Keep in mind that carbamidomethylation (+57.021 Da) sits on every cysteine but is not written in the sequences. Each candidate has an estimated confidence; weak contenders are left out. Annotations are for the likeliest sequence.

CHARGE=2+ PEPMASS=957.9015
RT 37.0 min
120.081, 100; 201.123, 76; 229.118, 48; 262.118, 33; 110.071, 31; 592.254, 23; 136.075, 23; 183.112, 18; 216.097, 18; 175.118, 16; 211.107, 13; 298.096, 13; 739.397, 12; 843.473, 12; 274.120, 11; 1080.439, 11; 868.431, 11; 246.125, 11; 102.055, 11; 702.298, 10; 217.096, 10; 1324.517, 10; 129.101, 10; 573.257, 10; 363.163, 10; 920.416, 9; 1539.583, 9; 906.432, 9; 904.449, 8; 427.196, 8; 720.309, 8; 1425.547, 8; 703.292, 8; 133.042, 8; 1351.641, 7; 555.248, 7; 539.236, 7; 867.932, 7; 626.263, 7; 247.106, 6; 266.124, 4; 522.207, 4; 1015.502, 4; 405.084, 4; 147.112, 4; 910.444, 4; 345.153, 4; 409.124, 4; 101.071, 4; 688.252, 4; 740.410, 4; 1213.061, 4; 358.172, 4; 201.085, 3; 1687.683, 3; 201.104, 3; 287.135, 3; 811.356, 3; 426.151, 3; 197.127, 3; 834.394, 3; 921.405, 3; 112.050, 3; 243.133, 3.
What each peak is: 592.254 y4; 720.309 y5 +Q; 920.416 y7 +SI; 1080.439 y8 +C; 1324.517 y10 +DE; 1425.547 y11 +T; 1539.583 y12 +N; 229.118 b2 +EV; 703.292 y5-NH3; 211.107 b2-H2O; 358.172 b3-H2O; 573.257 b5-H2O; 102.055 a1; 201.123 a2; 216.097 internal NT; 246.125 internal CL-CO; 262.118 internal FN; 266.124 internal QH; 274.120 internal CL; 298.096 internal HC; 345.153 internal FNT-H2O; 363.163 internal FNT; 426.151 internal QHC; 539.236 internal IQHC; 101.071 immonium Q; 110.071 immonium H; 120.081 immonium F; 133.042 immonium C(cam); 136.075 immonium Y
Proposed sequence: EVFNTDECSIQHCLY, 90%
Modified residues: only the fixed ones
Formula: C81H119N21O29S2
Calculated mass: 1913.7924 Da
Mass error: -2.1 ppm
Intensity explained: 70%
Cleavages seen: 8 of 14
Taxon: Homo sapiens
Observed mass: 1913.788 Da

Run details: Sample: Homo sapiens. Sample conditions: run type: fraction series; strain: HCCLM3; material: cells; health: hepatocellular carcinoma; method: Q Exactive, data-dependent LC-MS/MS. The method of fragmentation was HCD.